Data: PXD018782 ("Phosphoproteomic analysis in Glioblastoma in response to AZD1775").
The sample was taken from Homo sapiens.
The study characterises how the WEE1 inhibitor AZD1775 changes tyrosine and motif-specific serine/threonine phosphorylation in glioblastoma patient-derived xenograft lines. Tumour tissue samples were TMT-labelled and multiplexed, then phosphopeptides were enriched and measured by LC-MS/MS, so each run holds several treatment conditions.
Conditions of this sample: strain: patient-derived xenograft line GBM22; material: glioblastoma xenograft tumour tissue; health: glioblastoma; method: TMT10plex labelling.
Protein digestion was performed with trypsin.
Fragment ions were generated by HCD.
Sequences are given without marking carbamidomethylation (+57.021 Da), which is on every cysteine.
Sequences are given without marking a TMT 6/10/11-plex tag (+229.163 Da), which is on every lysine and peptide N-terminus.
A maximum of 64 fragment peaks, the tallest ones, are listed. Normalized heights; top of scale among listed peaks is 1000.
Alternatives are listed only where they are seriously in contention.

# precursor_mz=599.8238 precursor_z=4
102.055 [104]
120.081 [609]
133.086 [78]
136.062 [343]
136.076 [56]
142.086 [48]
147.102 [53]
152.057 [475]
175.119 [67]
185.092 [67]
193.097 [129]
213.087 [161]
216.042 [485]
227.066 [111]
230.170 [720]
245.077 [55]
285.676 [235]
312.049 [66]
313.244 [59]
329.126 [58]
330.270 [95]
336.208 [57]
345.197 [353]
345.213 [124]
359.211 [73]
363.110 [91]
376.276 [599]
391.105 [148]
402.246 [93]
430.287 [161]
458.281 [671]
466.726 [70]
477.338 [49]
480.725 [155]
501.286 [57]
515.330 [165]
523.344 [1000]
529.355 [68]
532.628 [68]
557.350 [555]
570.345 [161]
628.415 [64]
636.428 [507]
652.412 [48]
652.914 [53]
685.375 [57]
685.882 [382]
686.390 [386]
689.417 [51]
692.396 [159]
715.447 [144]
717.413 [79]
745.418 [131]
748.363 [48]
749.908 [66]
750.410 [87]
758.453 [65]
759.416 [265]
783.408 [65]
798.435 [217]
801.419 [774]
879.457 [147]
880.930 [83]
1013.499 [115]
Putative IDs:
1) DIVEDPDKFY[Phospho]IFK: 99%
Elemental formula: C102[13C]12H174N18[15N]3O32P
Theoretical neutral mass: 2395.2685 Da
Mass error: -1.0 ppm
Matched intensity: 76%
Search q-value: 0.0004
Source protein: Sarcalumenin (SRL, Q86TD4)
Protein positions: 370-382
Residues the ladder does not order: none
Assigned peaks:
102.055 [104] E immonium
120.081 [609] F immonium
133.086 [78] n/a
136.062 [343] n/a
136.076 [56] Y immonium
142.086 [48] n/a
147.102 [53] n/a
152.057 [475] n/a
175.119 [67] n/a
185.092 [67] DP-CO internal
193.097 [129] n/a
213.087 [161] DP internal
216.042 [485] Y(ph) immonium
227.066 [111] ED-H2O internal
230.170 [720] cleaved tag
245.077 [55] ED internal
285.676 [235] n/a
312.049 [66] n/a
313.244 [59] n/a
329.126 [58] n/a
330.270 [95] n/a
336.208 [57] n/a
345.197 [353] b1
345.213 [124] n/a
359.211 [73] n/a
363.110 [91] FY[Phospho]-CO internal
376.276 [599] y1
391.105 [148] FY[Phospho] internal
402.246 [93] n/a
430.287 [161] a2
458.281 [671] b2
466.726 [70] n/a
477.338 [49] n/a
480.725 [155] n/a
501.286 [57] n/a
515.330 [165] n/a
523.344 [1000] y2
529.355 [68] a3
532.628 [68] y8+++
557.350 [555] b3
570.345 [161] PDK internal
628.415 [64] n/a
636.428 [507] y3
652.412 [48] n/a
652.914 [53] n/a
685.375 [57] DPDK internal
685.882 [382] b8++
686.390 [386] b4
689.417 [51] n/a
692.396 [159] y6++
715.447 [144] n/a
717.413 [79] PDKF internal
745.418 [131] n/a
748.363 [48] KFY[Phospho] internal
749.908 [66] y7++
750.410 [87] b9-H2O++
758.453 [65] n/a
759.416 [265] b9++
783.408 [65] b5-H2O
798.435 [217] y8++
801.419 [774] b5
879.457 [147] y4
880.930 [83] b10++
1013.499 [115] b7